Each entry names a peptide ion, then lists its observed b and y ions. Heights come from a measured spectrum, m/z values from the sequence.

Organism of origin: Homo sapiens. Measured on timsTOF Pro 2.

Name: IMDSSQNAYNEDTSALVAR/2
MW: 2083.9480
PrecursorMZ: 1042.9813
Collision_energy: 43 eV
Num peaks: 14
345.224 100 y3
458.309 53 y4
534.223 77 b5
616.378 90 y6
662.281 58 b6
717.425 99 y7
832.452 43 y8
847.361 69 b8
961.495 96 y9
1010.425 92 b9
1075.538 45 y10
1124.468 55 b10
1238.601 55 y11
1309.638 65 y12

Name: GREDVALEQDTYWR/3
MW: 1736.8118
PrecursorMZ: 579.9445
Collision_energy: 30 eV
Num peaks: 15
361.198 36 y2
458.199 55 b4
524.262 19 y3
555.764 18 y8++
557.262 60 b10++
557.268 48 b5
625.309 19 y4
628.305 46 b6
689.318 35 b12++
740.336 100 y5
741.389 90 b7
868.395 35 y6
870.432 40 b8
997.437 14 y7
1181.559 16 y9

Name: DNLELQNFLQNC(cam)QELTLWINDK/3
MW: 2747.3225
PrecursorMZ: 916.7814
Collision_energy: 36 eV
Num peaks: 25
262.140 59 y2
343.161 66 b3
376.183 76 y3
472.204 88 b4
489.267 100 y4
501.785 82 y8++
585.288 63 b5
630.335 79 y10++
675.346 69 y5
710.350 71 y11++
713.346 33 b6
767.372 99 y12++
788.430 62 y6
827.389 79 b7
831.401 92 y13++
887.943 53 y14++
889.478 49 y7
961.477 62 y15++
974.458 61 b8
1002.562 54 y8
1018.499 79 y16++
1087.542 43 b9
1131.604 46 y9
1139.070 76 y18++
1419.694 41 y11